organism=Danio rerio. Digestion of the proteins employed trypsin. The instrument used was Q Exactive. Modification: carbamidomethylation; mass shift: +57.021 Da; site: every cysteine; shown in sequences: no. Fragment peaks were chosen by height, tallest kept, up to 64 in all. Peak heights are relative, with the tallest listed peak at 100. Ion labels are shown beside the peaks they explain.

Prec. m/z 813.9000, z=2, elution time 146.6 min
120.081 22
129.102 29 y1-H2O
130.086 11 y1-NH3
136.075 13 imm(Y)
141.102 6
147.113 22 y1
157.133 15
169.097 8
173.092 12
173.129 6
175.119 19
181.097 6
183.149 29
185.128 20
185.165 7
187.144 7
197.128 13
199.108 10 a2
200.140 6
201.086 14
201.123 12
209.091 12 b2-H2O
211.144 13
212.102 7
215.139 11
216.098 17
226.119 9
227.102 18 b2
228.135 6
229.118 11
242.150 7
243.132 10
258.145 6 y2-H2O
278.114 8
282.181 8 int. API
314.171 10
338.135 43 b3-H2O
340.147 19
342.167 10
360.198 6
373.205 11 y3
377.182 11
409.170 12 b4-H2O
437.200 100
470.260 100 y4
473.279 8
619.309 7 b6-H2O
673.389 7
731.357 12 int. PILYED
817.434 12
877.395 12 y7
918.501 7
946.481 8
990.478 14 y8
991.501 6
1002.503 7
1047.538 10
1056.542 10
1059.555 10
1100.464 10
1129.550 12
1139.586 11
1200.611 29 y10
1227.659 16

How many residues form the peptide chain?
Its length is 14 residues.

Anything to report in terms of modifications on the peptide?
The answer is no.

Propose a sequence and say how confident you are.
{"EPEAPILYEDPPEK": "confident, 99%"}

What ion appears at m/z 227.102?
m/z 227.102 is b2: the first 2 residues (EP), charge 1+.